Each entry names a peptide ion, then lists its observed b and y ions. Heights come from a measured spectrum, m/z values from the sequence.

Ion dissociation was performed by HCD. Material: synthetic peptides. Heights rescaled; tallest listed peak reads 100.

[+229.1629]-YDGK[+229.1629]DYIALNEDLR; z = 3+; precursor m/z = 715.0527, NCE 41
(175.1190) 29 y1
(288.2030) 100 y2
(393.2336) 5 b1
(403.2299) 4 y3
(461.7736) 2 b4^2
(508.2605) 18 b2
(519.2870) 39 b5^2
(532.2725) 1 y4
(565.2819) 1 b3
(600.8187) 16 b6^2
(646.3155) 2 y5
(657.3607) 14 b7^2
(692.8793) 14 b8^2
(749.4213) 3 b9^2
(759.3995) 2 y6
(806.4427) 2 b10^2
(818.4488) 3 y12^2
(830.4366) 5 y7
(928.4775) 2 b12^2
(943.5208) 2 y8
(1037.5668) 1 b5
(1106.5841) 6 y9
(1221.6110) 1 y10

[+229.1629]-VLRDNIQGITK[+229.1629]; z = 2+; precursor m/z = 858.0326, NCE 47
(329.2386) 100 b1
(376.2757) 27 y1
(442.3227) 34 b2
(477.3234) 20 y2
(590.4075) 2 y3
(598.4238) 15 b3
(647.4290) 9 y4
(713.4507) 19 b4
(775.4875) 5 y5
(827.4937) 8 b5
(1068.6364) 4 b7
(1125.6577) 3 b8
(1339.7896) 3 b10

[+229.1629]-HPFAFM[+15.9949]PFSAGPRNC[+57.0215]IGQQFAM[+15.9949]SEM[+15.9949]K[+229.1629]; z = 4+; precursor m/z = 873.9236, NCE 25
(262.1592) 4 y2^2
(306.1788) 3 b3^2
(326.6805) 3 y3^2
(341.6974) 18 b4^2
(367.2291) 23 b1
(370.1965) 15 y4^2
(376.2757) 38 y1
(415.2315) 35 b5^2
(443.7142) 37 y5^2
(479.2328) 24 y6^2
(488.7492) 96 b6^2
(523.3112) 68 y2
(537.2756) 4 b7^2
(552.7670) 21 y7^2
(610.8098) 19 b8^2
(616.7963) 12 y8^2
(652.3537) 43 y3
(654.3259) 12 b9^2
(654.9817) 5 b15^3
(680.8256) 15 y9^2
(682.3874) 12 b4
(689.8444) 7 b10^2
(692.6763) 2 b16^3
(709.3363) 5 y10^2
(711.6835) 5 b17^3
(718.3552) 16 b11^2
(739.3857) 100 y4
(754.3697) 18 b18^3
(797.0559) 48 b19^3
(829.4558) 24 b5
(839.7344) 10 y20^3
(844.9321) 6 b13^2
(846.0787) 34 b20^3
(886.4211) 58 y5
(918.7695) 8 b22^3
(957.4583) 48 y6
(976.4912) 41 b6
(981.9689) 7 b15^2
(1029.4921) 6 y15^2
(1038.5109) 34 b16^2
(1058.0028) 9 y16^2
(1067.0216) 17 b17^2
(1093.5214) 6 y17^2
(1104.5267) 20 y7
(1131.0509) 46 b18^2
(1137.0374) 12 y18^2
(1195.0802) 49 b19^2
(1232.5852) 6 y8
(1259.0979) 28 y20^2
(1268.6144) 31 b20^2
(1304.1329) 23 b21^2
(1377.6506) 6 b22^2
(1378.6815) 15 b10

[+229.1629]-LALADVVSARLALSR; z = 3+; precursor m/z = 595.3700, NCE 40
(175.1190) 32 y1
(262.1510) 4 y2
(343.2543) 19 b1
(375.2350) 3 y3
(393.7509) 4 y7^2
(414.2914) 24 b2
(437.2669) 3 y8^2
(446.2722) 10 y4
(486.8011) 3 y9^2
(527.3754) 22 b3
(536.3353) 70 y10^2
(559.3562) 17 y5
(593.8488) 3 y11^2
(598.4125) 14 b4
(613.3770) 7 b10^2
(629.3673) 5 y12^2
(669.9189) 3 b11^2
(685.9094) 7 y13^2
(705.4375) 8 b12^2
(713.4395) 100 b5
(715.4573) 3 y6
(721.4279) 19 y14^2
(761.9796) 4 b13^2
(805.4955) 8 b14^2
(812.5079) 24 b6
(873.5265) 3 y8
(911.5764) 5 b7
(972.5949) 2 y9
(998.6083) 1 b8
(1071.6633) 2 y10
(1186.6902) 2 y11
(1257.7274) 2 y12

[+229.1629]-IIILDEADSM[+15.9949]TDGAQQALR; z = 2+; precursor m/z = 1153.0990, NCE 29
(175.1190) 16 y1
(343.2543) 62 b1
(359.2401) 5 y3
(456.3383) 65 b2
(487.2987) 5 y4
(569.4224) 58 b3
(615.3573) 5 y5
(682.5065) 36 b4
(686.3944) 3 y6
(743.4158) 100 y7
(797.5334) 66 b5
(858.4428) 13 y8
(926.5760) 25 b6
(959.4905) 9 y9
(997.6131) 19 b7
(1112.6400) 69 b8
(1193.5579) 30 y11
(1199.6721) 9 b9
(1308.5848) 7 y12
(1346.7075) 3 b10
(1379.6219) 11 y13
(1447.7551) 2 b11
(1508.6646) 19 y14
(1562.7821) 16 b12
(1619.8036) 2 b13
(1623.6915) 14 y15
(1690.8407) 2 b14
(1736.7755) 14 y16
(1849.8596) 10 y17
(1962.9437) 8 y18

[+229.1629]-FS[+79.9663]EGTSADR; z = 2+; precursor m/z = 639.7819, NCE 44
(175.1190) 100 y1
(290.1459) 5 y2
(361.1830) 4 y3
(377.2386) 18 b1
(448.2150) 6 y4
(549.2627) 2 y5
(606.2842) 17 y6
(735.3268) 5 y7

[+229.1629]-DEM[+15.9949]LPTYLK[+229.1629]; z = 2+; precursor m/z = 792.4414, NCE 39
(345.1971) 81 b1
(376.2757) 100 y1
(425.7654) 2 y5^2
(474.2397) 90 b2
(489.3598) 44 y2
(621.2751) 26 b3
(652.4232) 35 y3
(734.3592) 12 b4
(753.4708) 13 y4
(850.5236) 88 y5
(932.4597) 2 b6
(963.6076) 11 y6
(1095.5229) 1 b7

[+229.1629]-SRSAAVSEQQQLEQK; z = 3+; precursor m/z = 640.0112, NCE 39
(147.1128) 37 y1
(237.1553) 4 b2^2
(259.1526) 12 y4^2
(275.1714) 25 y2
(280.6713) 3 b3^2
(316.1899) 3 b4^2
(351.7084) 8 b5^2
(401.2426) 26 b6^2
(404.2140) 9 y3
(444.7587) 29 b7^2
(473.3033) 2 b2
(509.2800) 77 b8^2
(517.2980) 10 y4
(573.3093) 96 b9^2
(631.3725) 2 b4
(637.3386) 99 b10^2
(645.3566) 4 y5
(701.3678) 100 b11^2
(757.9099) 18 b12^2
(801.4780) 8 b6
(822.4312) 16 b13^2
(886.4604) 3 b14^2
(888.5101) 4 b7
(1017.5526) 12 b8
(1145.6112) 7 b9
(1273.6698) 6 b10

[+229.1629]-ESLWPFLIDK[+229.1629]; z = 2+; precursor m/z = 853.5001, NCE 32
(359.2128) 18 b1
(376.2757) 58 y1
(446.2448) 23 b2
(481.2996) 2 y6^2
(491.3027) 19 y2
(559.3289) 62 b3
(574.3393) 3 y7^2
(604.3867) 15 y3
(745.4082) 76 b4
(842.4610) 3 b5
(864.5392) 7 y5
(961.5920) 100 y6
(989.5294) 9 b6
(1102.6134) 11 b7
(1147.6713) 23 y7
(1215.6975) 7 b8
(1260.7554) 5 y8
(1330.7245) 17 b9
(1347.7874) 10 y9

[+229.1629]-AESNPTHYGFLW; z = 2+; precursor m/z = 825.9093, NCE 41
(205.0972) 7 y1
(301.2073) 8 b1
(430.2499) 16 b2
(483.7458) 14 b7^2
(517.2819) 18 b3
(565.2774) 4 b8^2
(593.7881) 10 b9^2
(631.3249) 100 b4
(728.3776) 15 b5
(829.4253) 72 b6
(966.4843) 3 b7

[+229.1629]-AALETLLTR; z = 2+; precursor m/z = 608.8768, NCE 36
(175.1190) 100 y1
(276.1666) 14 y2
(301.2073) 43 b1
(372.2444) 36 b2
(389.2507) 8 y3
(485.3285) 33 b3
(502.3347) 10 y4
(603.3824) 56 y5
(614.3711) 68 b4
(715.4188) 83 b5
(732.4250) 17 y6
(828.5028) 73 b6
(845.5091) 20 y7
(916.5462) 48 y8
(941.5869) 33 b7
(1042.6345) 15 b8

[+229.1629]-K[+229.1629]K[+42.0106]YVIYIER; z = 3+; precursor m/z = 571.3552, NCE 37
(175.1190) 81 y1
(294.2177) 10 b1^2
(304.1616) 3 y2
(379.2704) 29 b2^2
(417.2456) 4 y3
(460.8021) 47 b3^2
(510.3363) 67 b4^2
(566.8784) 100 b5^2
(580.3090) 17 y4
(648.4100) 77 b6^2
(693.3930) 19 y5
(704.9520) 15 b7^2
(769.4733) 22 b8^2
(792.4614) 18 y6
(955.5247) 12 y7
(1019.6653) 3 b4
(1125.6302) 11 y8

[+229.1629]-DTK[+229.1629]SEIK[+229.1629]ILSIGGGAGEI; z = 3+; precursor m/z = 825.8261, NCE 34
(132.1019) 32 y1
(261.1445) 8 y2
(318.1660) 10 y3
(345.1971) 32 b1
(402.2550) 6 b3^2
(510.2923) 30 b5^2
(560.2675) 10 y7
(566.8344) 10 b6^2
(673.3515) 6 y8
(745.4633) 84 b7^2
(793.4717) 8 y14^2
(802.0053) 78 b8^2
(803.5027) 6 b3
(858.5474) 98 b9^2
(902.0634) 100 b10^2
(958.6054) 30 b11^2
(987.1161) 50 b12^2
(1015.6167) 34 y16^2
(1019.5773) 6 b5
(1044.1376) 56 b14^2
(1066.1405) 18 y17^2
(1079.6561) 44 b15^2
(1108.1669) 46 b16^2
(1172.6882) 30 b17^2